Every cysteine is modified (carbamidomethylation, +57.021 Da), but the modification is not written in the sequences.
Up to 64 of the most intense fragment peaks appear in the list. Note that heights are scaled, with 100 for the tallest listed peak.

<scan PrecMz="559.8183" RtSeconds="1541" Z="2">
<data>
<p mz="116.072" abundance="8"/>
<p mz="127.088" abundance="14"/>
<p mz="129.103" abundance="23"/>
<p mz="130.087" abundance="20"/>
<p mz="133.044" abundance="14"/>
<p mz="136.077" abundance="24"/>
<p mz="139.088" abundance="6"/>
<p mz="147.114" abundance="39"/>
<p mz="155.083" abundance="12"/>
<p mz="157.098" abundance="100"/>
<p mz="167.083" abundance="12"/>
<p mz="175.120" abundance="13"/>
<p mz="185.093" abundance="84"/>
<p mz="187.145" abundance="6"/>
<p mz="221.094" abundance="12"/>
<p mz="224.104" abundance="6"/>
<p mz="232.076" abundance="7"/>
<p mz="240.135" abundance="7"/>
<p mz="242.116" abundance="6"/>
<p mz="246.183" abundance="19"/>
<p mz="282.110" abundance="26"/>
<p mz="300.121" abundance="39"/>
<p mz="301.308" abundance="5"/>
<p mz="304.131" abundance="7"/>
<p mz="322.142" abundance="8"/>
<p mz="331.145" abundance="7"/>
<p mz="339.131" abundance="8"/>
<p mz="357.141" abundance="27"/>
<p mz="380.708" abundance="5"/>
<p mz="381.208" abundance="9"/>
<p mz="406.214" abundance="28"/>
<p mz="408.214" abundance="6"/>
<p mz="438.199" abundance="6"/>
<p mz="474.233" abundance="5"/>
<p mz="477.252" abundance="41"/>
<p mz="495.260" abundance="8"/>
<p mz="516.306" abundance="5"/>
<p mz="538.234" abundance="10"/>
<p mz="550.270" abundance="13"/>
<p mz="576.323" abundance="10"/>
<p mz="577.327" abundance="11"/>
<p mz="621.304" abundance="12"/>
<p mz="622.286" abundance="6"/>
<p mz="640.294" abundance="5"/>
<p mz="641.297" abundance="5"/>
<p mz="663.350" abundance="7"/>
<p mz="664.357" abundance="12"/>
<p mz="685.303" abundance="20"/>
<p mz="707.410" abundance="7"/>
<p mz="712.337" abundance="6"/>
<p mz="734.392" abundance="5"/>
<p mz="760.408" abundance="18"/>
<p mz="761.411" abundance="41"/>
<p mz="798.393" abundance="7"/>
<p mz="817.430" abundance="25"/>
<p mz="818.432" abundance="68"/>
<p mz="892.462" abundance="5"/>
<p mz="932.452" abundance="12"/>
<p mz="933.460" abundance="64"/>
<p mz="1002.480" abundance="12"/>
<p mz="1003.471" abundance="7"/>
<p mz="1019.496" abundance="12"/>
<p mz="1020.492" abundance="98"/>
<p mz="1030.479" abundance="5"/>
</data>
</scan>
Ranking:
1. GPSGLLVYQGK (90%)
PTMs: none | Calculated monoisotopic mass: 1117.6132 Da | Precursor error: +7.9 ppm | Matched intensity: 17% | Cleavages seen: 5 of 10 | Source protein: NADH-cytochrome b5 reductase 3 (CYB5R3, P00387) | Organism: Homo sapiens | Observed mass: 1117.622 Da
Labelled peaks: 477.252 -> y4-H2O+, 147.114 -> y1+, 136.077 -> imm. Y, 129.103 -> y1-H2O+, 130.087 -> y1-NH3+, 127.088 -> a2+, 155.083 -> b2+, 495.260 -> y4+, 707.410 -> y6+, 242.116 -> b3+, 224.104 -> b3-H2O+

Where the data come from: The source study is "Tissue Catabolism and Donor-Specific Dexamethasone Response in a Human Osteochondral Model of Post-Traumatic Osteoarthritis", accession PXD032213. The sample was prepared from Homo sapiens. Conditions of this sample: material: explant culture medium; clinical group: normal (Collins grade 0-1); treatment: mechanical injury + TNF-alpha/IL-6/sIL-6R; dose: 60% strain impact; 25 ng/mL TNF-alpha + 50 ng/mL IL-6 + 250 ng/mL sIL-6R; time: pooled medium days 3-21; medium: low-glucose phenol red-free DMEM. Digestion was done with trypsin. Instrument and fragmentation method: Q Exactive HF-X, HCD.